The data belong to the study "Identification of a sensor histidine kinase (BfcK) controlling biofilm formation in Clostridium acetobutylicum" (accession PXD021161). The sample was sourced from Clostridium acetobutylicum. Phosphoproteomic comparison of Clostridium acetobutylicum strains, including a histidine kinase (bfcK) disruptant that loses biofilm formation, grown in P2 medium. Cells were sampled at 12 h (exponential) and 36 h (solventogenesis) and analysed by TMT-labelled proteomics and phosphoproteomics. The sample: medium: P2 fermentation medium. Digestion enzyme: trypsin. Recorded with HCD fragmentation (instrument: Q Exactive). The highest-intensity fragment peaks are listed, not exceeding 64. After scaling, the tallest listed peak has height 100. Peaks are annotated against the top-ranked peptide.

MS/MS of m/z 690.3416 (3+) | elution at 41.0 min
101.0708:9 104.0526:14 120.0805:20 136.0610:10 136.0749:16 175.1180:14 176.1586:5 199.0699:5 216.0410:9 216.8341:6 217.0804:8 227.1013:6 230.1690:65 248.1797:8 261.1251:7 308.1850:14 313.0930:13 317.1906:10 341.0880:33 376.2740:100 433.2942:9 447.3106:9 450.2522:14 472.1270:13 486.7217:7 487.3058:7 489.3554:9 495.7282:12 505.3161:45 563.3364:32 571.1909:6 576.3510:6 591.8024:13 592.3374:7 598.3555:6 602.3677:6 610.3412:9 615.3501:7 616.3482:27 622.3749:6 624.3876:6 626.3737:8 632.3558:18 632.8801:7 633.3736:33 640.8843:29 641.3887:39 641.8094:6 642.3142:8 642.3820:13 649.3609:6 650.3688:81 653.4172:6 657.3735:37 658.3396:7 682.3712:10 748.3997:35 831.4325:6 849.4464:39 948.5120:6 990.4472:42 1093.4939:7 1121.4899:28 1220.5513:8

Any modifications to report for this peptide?
Yes, it bears a TMT 6/10/11-plex tag on the N-terminus, phosphorylation on Y6 and a TMT 6/10/11-plex tag on K13.

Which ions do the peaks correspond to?
376.27 -> y1 | 505.32 -> y2 | 633.37 -> y3 | 317.19 -> y3 2+ | 748.40 -> y4 | 849.45 -> y5 | 948.51 -> y6 | 450.25 -> b2 | 563.34 -> b3 | 650.37 -> b4 | 990.45 -> b6 | 1121.49 -> b7 | 1220.55 -> b8 | 487.31 -> y2-H2O | 616.35 -> y3-NH3 | 308.19 -> y3-H2O 2+ | 831.43 -> y5-H2O | 632.36 -> b4-H2O | 622.37 -> a4 | 1093.49 -> a7 | 199.07 -> int(TD-H2O) | 217.08 -> int(TD) | 313.09 -> int(PY[+79.9663]-CO) | 341.09 -> int(PY[+79.9663]) | 472.13 -> int(PY[+79.9663]M) | 101.07 -> Q immonium | 104.05 -> M immonium | 136.07 -> Y immonium | 216.04 -> Y(ph) immonium | 230.17 -> whole tag

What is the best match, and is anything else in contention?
{"[+229.1629]-GYLSPY[+79.9663]MVTDQEK[+229.1629]": "98%"}

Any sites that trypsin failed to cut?
Zero.

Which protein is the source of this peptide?
Chaperonin GroEL (groEL, P30717), residues 196 to 208.

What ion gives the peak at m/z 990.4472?
The signal at m/z 990.4472 is annotated b6: the first 6 residues (GYLSPY), charge 1+.

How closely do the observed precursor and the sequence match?
The expected m/z is 690.3404, making the error +1.7 ppm.